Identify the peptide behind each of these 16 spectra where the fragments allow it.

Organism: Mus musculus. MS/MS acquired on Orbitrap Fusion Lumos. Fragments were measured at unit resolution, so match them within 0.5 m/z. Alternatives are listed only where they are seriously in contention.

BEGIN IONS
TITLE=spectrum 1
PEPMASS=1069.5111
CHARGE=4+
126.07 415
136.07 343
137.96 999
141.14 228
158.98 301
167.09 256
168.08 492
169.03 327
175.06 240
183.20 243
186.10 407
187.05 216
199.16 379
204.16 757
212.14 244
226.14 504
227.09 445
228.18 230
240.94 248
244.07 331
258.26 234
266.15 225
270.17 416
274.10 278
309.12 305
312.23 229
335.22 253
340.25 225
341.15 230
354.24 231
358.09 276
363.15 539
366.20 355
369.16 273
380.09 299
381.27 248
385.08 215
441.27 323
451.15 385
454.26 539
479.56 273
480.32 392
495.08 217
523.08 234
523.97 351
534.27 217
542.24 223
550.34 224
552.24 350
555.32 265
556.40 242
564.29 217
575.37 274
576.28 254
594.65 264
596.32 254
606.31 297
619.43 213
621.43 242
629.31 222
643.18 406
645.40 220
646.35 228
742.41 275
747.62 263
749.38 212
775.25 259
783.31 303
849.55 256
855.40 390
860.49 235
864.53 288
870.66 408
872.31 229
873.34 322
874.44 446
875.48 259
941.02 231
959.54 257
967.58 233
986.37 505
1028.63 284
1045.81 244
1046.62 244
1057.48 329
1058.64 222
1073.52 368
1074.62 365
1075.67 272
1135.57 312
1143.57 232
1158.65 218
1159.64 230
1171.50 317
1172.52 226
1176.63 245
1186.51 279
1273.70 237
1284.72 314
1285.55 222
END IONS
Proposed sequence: unknown

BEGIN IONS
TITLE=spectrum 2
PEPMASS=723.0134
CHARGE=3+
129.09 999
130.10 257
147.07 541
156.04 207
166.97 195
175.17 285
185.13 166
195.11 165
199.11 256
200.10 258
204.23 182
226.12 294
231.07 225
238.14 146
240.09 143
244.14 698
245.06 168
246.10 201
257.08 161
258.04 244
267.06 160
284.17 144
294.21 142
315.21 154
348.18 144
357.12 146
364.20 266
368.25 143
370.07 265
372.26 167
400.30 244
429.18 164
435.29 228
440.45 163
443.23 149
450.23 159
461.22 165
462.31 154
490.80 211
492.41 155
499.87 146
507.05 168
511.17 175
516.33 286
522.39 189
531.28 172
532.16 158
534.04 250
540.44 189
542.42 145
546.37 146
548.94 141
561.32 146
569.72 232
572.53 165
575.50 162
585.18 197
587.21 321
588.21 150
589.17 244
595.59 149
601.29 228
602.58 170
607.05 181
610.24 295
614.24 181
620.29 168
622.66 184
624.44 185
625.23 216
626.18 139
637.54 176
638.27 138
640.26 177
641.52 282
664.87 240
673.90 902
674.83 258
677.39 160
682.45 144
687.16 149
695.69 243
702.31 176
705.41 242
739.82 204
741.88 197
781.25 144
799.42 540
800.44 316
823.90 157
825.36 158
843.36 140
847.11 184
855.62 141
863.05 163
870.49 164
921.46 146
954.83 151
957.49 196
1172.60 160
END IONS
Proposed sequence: not identified

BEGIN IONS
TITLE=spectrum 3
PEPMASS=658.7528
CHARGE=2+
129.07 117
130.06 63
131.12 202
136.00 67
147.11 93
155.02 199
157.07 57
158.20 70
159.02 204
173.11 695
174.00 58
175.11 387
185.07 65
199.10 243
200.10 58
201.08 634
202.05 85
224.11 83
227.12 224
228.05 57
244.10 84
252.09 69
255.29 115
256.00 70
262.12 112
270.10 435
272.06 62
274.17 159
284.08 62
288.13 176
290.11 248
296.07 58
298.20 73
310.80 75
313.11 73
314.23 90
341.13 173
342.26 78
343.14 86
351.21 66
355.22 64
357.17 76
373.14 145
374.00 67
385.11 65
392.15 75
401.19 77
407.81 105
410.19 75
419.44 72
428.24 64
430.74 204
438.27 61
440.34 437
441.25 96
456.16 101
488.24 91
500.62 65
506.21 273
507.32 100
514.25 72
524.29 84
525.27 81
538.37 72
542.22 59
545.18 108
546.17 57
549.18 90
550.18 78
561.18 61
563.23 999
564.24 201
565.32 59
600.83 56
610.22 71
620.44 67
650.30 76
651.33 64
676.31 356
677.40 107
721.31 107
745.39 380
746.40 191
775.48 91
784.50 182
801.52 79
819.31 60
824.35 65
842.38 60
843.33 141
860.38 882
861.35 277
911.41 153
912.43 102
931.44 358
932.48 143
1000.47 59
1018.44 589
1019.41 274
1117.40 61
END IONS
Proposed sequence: AESADS[Phospho]LGSEDR
Probability correct: 0.99
Explained peaks: y1-18 at 157.07; a2 at 173.11; y1 at 175.11; b2 at 201.08; b3-18 at 270.10; b3 at 288.13; y2 at 290.11; b4-18 at 341.13; y7-98^2 at 373.14; y3-18 at 401.19; y8-98^2 at 430.74; b5-18 at 456.16; y4-18 at 488.24; y4 at 506.21; y4 isotope at 507.32; y5-18 at 545.18; y5 at 563.23; y5 isotope at 564.24; y6 at 676.31; y6 isotope at 677.40; y7-98 at 745.39; y7-98 isotope at 746.40; y7 at 843.33; y8-98 at 860.38; y8-98 isotope at 861.35; y9-98 at 931.44; y9-98 isotope at 932.48; y10-98 at 1018.44; y10-98 isotope at 1019.41

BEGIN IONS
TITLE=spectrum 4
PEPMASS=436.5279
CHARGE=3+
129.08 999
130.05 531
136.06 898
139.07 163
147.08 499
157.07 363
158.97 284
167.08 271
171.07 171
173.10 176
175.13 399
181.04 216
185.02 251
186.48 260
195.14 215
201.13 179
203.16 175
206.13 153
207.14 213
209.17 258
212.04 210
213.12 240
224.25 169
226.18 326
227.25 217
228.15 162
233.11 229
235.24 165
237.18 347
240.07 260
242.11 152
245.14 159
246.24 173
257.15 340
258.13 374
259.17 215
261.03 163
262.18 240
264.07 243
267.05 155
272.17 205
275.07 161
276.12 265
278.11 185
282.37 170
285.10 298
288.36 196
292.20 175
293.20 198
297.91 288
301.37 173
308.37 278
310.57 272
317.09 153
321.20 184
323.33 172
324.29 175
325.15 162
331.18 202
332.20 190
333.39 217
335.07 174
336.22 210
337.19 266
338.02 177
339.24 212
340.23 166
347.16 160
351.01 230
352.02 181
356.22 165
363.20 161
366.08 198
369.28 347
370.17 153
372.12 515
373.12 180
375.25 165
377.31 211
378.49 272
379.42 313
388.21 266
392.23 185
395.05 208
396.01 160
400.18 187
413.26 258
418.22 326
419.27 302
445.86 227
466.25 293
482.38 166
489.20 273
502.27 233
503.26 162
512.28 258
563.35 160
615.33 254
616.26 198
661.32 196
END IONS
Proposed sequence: unassigned

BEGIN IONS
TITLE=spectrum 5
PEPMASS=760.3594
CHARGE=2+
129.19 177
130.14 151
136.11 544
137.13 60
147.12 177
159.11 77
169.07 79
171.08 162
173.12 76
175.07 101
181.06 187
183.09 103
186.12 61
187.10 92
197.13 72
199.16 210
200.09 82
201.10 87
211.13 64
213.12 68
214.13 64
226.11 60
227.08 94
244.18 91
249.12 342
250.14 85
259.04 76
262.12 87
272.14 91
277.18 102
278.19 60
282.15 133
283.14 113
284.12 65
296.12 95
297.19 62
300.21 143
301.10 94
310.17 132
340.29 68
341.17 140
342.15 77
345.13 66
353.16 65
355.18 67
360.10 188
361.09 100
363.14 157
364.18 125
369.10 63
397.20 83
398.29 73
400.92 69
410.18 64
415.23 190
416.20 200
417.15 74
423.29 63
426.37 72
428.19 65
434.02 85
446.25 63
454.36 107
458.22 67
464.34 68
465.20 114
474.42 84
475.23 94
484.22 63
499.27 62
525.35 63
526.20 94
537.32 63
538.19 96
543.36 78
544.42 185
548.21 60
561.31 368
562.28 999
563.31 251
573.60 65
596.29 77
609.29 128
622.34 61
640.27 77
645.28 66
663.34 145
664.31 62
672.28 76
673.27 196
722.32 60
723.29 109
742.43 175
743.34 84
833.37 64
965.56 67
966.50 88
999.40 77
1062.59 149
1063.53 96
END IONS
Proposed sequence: YIT[Phospho]PDQLADLYK
Probability correct: 0.99
Explained peaks: y1-18 at 129.19; y1 at 147.12; a2 at 249.12; b2-18 at 259.04; b2 at 277.18; y2 at 310.17; b3-98 at 360.10; y3 at 423.29; b3 at 458.22; b4-18 at 537.32; y4 at 538.19; y5 at 609.29; y6 at 722.32; y7-17 at 833.37; b9-98 at 999.40; y9 at 1062.59; y9 isotope at 1063.53

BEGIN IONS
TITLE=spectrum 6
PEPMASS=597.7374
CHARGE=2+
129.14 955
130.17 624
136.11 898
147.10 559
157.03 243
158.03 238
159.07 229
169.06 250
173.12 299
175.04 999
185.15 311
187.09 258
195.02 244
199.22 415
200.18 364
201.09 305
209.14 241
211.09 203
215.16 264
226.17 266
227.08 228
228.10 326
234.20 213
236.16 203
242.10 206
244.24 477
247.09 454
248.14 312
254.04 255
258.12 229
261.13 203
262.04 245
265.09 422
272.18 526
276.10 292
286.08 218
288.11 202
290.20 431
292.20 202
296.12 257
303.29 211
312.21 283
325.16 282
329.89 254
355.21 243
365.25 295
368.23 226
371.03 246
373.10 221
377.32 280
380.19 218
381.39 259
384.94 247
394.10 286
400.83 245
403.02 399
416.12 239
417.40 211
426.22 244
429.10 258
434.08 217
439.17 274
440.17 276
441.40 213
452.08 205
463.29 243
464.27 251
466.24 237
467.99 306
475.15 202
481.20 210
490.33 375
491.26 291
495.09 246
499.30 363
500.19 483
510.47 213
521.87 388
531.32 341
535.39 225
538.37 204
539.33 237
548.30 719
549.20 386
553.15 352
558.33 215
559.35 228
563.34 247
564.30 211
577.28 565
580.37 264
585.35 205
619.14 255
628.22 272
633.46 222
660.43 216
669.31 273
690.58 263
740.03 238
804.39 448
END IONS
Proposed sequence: EYGS[Phospho]TSSIDR
Probability correct: 0.60
Other candidates: EYGST[Phospho]SSIDR (0.25); EY[Phospho]GSTSSIDR (0.10)
The site of the modification is ambiguous.
Explained peaks (top candidate): Y immonium at 136.11; y1 at 175.04; a2 at 265.09; y2 at 290.20; y4 at 490.33; y5 at 577.28; y8-98 at 804.39

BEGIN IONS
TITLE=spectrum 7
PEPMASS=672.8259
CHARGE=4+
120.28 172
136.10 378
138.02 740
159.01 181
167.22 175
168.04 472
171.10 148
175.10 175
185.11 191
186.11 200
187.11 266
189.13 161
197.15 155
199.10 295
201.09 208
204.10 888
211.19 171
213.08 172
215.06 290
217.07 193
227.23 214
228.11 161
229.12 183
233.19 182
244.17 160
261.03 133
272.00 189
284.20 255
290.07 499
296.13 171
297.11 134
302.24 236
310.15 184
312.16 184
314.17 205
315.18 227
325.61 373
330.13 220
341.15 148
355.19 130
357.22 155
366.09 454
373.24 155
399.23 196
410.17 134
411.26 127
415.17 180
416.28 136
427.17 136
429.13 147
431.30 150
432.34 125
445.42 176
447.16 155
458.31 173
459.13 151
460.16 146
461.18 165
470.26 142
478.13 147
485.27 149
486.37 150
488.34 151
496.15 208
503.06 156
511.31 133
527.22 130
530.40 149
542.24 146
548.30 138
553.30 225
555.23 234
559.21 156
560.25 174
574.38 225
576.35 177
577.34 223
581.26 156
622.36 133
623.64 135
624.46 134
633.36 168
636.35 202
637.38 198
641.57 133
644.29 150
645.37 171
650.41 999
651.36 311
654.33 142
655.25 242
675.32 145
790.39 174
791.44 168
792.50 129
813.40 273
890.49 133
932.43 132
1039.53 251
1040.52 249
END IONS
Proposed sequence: unknown

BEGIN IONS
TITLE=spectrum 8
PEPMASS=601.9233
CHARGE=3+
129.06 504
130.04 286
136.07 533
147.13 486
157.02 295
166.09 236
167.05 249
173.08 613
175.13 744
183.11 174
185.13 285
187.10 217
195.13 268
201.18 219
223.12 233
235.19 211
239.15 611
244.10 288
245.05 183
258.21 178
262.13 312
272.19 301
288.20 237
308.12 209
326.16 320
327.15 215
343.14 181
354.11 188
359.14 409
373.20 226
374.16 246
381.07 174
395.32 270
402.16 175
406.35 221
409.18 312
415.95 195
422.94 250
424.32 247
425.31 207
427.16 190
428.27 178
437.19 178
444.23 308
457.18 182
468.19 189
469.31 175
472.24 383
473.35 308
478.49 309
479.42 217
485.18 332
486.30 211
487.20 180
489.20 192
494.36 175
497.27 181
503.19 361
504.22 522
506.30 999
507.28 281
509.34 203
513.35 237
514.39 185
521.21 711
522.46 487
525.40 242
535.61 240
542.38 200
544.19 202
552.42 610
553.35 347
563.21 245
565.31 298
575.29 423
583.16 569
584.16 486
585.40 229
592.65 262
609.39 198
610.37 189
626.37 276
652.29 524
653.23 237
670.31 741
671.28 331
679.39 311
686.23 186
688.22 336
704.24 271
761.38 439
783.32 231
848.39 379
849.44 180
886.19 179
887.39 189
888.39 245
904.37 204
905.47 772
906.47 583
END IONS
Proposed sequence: THSTSSSIGSGES[Phospho]PFSR
Probability correct: 0.99
Explained peaks: y1 at 175.13; b2 at 239.15; y2 at 262.13; b3-18 at 308.12; b3 at 326.16; y3 at 409.18; b4 at 427.16; y4 at 506.30; y4 isotope at 507.28; y5-98 at 575.29; b7 at 688.22; y7-98 at 761.38; y15^2 or b8-18 at 783.32

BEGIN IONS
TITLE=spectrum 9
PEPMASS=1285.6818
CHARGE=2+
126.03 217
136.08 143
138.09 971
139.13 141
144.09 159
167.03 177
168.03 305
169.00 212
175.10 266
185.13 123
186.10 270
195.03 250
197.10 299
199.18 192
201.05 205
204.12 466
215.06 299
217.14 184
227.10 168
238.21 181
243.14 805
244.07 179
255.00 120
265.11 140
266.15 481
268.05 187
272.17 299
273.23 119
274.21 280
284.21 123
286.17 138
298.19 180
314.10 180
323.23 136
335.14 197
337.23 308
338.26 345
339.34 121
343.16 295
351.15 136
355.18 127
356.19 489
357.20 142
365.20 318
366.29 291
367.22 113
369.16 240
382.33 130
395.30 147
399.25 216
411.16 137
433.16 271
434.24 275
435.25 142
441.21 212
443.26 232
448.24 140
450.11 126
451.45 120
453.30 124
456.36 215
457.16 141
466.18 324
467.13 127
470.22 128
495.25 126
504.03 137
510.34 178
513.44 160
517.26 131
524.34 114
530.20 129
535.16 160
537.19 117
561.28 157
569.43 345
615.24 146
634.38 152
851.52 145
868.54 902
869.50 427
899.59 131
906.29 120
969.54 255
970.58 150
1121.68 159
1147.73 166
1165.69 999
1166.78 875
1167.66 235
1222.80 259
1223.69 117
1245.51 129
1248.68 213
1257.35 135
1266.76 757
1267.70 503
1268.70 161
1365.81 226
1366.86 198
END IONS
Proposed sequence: unknown

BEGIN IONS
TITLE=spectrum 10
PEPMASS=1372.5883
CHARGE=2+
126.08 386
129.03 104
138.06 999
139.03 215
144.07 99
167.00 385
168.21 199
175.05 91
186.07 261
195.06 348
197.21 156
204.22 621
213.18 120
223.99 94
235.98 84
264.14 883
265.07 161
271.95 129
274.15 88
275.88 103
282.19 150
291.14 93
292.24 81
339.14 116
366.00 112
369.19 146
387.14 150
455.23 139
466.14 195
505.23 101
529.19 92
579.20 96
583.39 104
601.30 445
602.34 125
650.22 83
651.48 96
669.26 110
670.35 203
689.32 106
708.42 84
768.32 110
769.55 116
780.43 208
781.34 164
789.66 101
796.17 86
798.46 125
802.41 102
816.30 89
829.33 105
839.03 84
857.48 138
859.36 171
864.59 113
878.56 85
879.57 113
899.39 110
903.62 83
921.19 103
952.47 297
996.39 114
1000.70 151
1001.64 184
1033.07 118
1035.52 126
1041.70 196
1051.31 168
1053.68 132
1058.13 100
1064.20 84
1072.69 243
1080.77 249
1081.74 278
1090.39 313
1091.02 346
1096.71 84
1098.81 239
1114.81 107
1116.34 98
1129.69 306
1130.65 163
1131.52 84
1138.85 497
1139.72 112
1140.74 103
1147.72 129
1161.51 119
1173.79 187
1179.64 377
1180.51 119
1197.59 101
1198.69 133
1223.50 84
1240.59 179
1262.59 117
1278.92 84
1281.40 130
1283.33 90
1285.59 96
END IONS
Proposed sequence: unassigned

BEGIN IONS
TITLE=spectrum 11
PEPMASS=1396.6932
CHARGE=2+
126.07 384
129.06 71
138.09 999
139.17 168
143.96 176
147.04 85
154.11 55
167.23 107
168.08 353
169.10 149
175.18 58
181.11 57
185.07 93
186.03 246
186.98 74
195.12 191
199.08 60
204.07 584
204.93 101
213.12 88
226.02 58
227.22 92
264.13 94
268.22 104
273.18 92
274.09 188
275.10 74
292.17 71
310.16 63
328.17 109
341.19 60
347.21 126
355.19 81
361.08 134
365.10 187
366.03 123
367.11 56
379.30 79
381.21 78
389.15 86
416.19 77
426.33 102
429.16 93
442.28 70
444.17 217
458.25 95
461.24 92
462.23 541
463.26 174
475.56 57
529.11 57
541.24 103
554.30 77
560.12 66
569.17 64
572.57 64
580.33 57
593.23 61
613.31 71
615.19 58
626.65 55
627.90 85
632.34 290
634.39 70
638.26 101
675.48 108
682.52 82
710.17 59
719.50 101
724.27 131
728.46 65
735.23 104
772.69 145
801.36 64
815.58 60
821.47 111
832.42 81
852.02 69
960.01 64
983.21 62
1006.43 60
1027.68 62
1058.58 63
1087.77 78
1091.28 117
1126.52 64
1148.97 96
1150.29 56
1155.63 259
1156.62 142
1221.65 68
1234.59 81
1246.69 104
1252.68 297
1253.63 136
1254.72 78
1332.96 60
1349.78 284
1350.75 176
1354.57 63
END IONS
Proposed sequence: ETPAPPPST[Phospho]PPPPPPPPPEISPSTSLK
Probability correct: 0.70
Other candidates: ETPAPPPS[Phospho]TPPPPPPPPPEISPSTSLK (0.15); ET[Phospho]PAPPPSTPPPPPPPPPEISPSTSLK (0.15)
The site of the modification is ambiguous.
Explained peaks (top candidate): y1-18 at 129.06; y1 at 147.04; b2-18 at 213.12; b3-18 at 310.16; b3 at 328.17; y3 at 347.21; b4-18 at 381.21; b6 at 593.23; y6 at 632.34; y13^2 at 675.48; y7 at 719.50; y15^2 at 772.69; y8 at 832.42; y10 at 1058.58; y11 at 1155.63; y11 isotope at 1156.62; a12 at 1221.65; y12 at 1252.68; y12 isotope at 1253.63; y13 at 1349.78; y13 isotope at 1350.75

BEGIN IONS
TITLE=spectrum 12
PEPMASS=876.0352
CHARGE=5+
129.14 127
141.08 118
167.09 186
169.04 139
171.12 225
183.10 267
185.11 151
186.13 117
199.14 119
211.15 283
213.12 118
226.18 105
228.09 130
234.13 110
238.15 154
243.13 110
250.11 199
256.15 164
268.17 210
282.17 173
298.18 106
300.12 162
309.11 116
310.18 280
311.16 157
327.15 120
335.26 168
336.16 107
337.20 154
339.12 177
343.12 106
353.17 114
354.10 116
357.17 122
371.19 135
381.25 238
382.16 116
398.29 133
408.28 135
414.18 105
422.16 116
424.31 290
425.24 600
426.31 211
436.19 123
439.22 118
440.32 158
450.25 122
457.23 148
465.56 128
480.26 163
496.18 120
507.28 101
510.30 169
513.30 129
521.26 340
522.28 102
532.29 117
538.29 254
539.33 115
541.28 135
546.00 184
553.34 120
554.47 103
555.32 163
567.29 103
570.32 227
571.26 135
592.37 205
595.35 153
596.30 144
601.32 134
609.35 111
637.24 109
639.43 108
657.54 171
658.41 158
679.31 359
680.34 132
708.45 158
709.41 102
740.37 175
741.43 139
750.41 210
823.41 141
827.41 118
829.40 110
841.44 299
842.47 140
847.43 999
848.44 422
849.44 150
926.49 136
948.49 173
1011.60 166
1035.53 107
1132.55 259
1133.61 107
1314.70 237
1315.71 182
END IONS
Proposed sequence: no confident match

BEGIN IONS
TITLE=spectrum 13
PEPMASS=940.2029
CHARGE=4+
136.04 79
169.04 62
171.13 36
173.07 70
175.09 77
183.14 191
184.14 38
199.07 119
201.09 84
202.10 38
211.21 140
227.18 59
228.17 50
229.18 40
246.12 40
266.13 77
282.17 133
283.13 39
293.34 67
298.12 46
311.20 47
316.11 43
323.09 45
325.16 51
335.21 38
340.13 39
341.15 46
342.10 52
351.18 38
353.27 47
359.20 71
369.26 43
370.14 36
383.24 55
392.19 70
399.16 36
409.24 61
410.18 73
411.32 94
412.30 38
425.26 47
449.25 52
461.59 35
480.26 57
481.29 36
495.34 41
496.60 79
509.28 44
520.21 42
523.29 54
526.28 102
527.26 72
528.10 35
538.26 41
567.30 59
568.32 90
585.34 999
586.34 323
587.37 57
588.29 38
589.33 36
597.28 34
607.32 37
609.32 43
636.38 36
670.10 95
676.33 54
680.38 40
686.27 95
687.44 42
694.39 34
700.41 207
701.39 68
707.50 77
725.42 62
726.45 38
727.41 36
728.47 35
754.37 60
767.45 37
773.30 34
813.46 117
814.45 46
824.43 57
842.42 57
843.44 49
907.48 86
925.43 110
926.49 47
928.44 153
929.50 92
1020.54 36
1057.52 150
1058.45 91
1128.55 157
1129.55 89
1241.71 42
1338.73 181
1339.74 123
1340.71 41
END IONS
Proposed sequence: AEPTPLASSAPPAGSLYSS[Phospho]PVNSSAPLAEDIDPELAR
Probability correct: 0.50
Other candidates: AEPTPLASSAPPAGSLYS[Phospho]SPVNSSAPLAEDIDPELAR (0.15); AEPTPLASSAPPAGS[Phospho]LYSSPVNSSAPLAEDIDPELAR (0.10); AEPTPLASSAPPAGSLYSSPVNS[Phospho]SAPLAEDIDPELAR (0.10)
The site of the modification is ambiguous.
Explained peaks (top candidate): Y immonium at 136.04; a2 at 173.07; y1 at 175.09; b2-18 at 183.14; b2 at 201.09; y2 at 246.12; b3 at 298.12; y3 at 359.20; b4 at 399.16; y5-18 at 567.30; y5-17 at 568.32; y5 at 585.34; y5 isotope at 586.34; b6 at 609.32; y12^2 at 670.10; b7 at 680.38; y6 at 700.41; y6 isotope at 701.39; b8 at 767.45; y7 at 813.46; y7 isotope at 814.45; b10-18 at 907.48; b10 at 925.43; b10 isotope at 926.49; y8 at 928.44; y8 isotope at 929.50; y9 at 1057.52; y9 isotope at 1058.45; y10 at 1128.55; y10 isotope at 1129.55; y11 at 1241.71; y12 at 1338.73; y12 isotope at 1339.74

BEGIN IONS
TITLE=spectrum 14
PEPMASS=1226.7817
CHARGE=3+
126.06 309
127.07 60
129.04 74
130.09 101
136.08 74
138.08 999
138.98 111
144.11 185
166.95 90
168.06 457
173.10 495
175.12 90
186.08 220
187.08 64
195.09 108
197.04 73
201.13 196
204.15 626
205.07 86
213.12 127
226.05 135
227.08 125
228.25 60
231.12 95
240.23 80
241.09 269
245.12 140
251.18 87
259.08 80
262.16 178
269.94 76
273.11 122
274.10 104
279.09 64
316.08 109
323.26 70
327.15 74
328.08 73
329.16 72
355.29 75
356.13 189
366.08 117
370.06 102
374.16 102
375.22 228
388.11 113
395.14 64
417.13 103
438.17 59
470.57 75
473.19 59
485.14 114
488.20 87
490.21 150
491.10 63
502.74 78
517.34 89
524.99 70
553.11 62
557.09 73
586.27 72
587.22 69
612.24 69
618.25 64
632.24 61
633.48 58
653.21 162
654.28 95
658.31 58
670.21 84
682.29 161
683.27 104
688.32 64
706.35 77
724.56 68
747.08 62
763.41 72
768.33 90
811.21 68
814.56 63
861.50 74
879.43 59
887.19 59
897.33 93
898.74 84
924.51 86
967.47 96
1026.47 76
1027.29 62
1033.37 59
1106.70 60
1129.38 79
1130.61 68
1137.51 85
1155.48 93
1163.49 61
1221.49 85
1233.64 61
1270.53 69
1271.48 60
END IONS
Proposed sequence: TVDSDSTMS[Phospho]KEEEEEEEDEEDEEEDYDLDK
Probability correct: 0.55
Other candidates: TVDSDS[Phospho]TMSKEEEEEEEDEEDEEEDYDLDK (0.20); TVDS[Phospho]DSTMSKEEEEEEEDEEDEEEDYDLDK (0.15); TVDSDST[Phospho]MSKEEEEEEEDEEDEEEDYDLDK (0.10)
The site of the modification is ambiguous.
Explained peaks (top candidate): y1-18 at 129.04; y1-17 at 130.09; Y immonium at 136.08; a2 at 173.10; b2 at 201.13; y2-17 at 245.12; y2 at 262.16; b3 at 316.08; y5^2 at 327.15; y3 at 375.22; y4-17 at 473.19; y4 at 490.21; y4 isotope at 491.10; y5 at 653.21; b7-18 at 688.32; b7 at 706.35; y6 at 768.33; y7-18 at 879.43; y7 at 897.33; y8 at 1026.47; y8 isotope at 1027.29; y9-18 at 1137.51; y9 at 1155.48; b11-98 at 1163.49; y10 at 1270.53; y10 isotope at 1271.48

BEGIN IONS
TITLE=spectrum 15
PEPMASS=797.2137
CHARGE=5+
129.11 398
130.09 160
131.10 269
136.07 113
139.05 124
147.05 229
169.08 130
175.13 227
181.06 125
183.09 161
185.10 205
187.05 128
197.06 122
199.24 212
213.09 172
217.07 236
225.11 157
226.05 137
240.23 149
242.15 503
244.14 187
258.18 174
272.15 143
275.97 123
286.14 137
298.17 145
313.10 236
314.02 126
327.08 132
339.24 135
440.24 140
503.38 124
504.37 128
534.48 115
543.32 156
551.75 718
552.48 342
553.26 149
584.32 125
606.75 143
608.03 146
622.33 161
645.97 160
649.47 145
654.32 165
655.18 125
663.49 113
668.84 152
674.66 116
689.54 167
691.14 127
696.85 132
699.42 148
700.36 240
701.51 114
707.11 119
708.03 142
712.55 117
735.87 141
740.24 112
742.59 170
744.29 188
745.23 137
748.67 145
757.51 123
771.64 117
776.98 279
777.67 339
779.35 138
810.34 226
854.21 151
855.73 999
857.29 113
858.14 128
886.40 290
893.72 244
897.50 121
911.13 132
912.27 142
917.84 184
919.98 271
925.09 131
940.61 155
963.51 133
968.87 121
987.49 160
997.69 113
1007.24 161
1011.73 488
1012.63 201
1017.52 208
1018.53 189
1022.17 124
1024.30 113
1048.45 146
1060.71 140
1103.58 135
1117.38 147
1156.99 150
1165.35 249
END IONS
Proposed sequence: unassigned

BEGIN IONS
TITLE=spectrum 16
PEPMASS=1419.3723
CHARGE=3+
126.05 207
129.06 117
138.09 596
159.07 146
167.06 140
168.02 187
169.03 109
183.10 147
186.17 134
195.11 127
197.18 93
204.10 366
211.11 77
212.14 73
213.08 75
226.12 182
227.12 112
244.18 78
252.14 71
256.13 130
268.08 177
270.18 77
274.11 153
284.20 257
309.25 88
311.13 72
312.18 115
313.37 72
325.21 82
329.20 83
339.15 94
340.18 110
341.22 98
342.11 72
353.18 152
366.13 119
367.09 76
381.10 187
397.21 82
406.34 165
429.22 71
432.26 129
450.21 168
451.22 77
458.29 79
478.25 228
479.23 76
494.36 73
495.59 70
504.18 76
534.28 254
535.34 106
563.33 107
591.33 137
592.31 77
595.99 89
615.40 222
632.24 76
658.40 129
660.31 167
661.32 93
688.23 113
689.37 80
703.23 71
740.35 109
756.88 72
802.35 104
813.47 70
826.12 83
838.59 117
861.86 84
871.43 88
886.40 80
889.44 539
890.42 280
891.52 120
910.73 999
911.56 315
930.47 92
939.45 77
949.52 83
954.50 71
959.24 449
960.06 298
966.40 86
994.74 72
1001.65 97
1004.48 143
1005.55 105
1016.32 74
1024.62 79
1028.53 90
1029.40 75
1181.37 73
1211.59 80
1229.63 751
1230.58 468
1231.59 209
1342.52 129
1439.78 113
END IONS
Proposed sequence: unassigned